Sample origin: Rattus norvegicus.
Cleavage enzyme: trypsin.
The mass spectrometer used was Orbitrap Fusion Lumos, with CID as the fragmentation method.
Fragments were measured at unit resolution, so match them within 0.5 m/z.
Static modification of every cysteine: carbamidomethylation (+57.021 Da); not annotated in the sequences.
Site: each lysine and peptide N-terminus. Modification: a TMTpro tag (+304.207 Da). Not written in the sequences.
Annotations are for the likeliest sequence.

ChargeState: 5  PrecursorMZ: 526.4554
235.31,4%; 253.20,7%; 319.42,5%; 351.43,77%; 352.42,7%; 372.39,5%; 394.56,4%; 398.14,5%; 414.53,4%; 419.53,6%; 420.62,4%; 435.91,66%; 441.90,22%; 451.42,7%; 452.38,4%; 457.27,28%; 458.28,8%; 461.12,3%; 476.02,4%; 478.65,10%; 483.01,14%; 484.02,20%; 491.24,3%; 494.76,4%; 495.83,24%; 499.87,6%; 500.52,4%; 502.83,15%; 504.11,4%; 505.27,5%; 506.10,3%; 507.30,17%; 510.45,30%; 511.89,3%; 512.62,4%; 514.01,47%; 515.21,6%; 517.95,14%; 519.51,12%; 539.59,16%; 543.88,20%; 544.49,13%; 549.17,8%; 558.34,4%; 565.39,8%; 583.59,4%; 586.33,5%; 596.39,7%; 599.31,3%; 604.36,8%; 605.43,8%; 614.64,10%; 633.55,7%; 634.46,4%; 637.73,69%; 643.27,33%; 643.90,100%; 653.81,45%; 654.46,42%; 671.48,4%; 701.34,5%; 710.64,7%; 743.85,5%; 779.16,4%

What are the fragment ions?
253.20 = y2; 351.43 = y6^2; 441.90 = y11^3; 457.27 = y4; 458.28 = y4 13C; 484.02 = b5^2; 565.39 = b11^3; 599.31 = b2; 604.36 = y5; 605.43 = y10^2; 614.64 = b12^3; 643.90 = y16^3; 653.81 = b8^2; 701.34 = y6

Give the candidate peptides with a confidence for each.
* FFTHEPQDIHHFSPM(+15.99)GFPH (95%)